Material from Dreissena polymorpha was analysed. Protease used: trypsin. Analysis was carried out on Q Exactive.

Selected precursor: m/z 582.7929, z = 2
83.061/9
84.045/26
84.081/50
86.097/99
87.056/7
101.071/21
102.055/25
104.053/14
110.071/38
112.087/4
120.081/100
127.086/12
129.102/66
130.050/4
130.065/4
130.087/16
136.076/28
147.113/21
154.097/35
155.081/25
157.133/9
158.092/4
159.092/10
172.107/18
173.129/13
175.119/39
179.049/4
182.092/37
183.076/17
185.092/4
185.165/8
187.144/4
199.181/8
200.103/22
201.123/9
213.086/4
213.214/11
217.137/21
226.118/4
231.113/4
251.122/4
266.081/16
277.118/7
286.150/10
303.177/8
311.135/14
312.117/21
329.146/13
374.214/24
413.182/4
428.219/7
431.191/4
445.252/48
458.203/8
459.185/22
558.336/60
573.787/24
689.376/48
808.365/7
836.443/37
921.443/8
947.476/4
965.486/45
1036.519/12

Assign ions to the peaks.
175.119 = y1 | 303.177 = y2 | 374.214 = y3 | 445.252 = y4 | 558.336 = y5 | 689.376 = y6 | 836.443 = y7 | 965.486 = y8 | 1036.519 = y9 | 200.103 = b2 | 329.146 = b3 | 158.092 = y1-NH3 | 286.150 = y2-NH3 | 947.476 = y8-H2O | 182.092 = b2-H2O | 183.076 = b2-NH3 | 311.135 = b3-H2O | 312.117 = b3-NH3 | 458.203 = b4-H2O | 459.185 = b4-NH3 | 101.071 = a1 | 172.107 = a2 | 573.787 = prec-H2O++ | 277.118 = EF internal | 84.045 = immonium E-H2O | 86.097 = immonium L/I | 102.055 = immonium E | 104.053 = immonium M | 112.087 = immonium R-NH3 | 120.081 = immonium F

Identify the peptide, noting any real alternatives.
QAEFMLAAQR (99%)

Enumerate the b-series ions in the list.
b2 and b3.

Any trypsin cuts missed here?
None.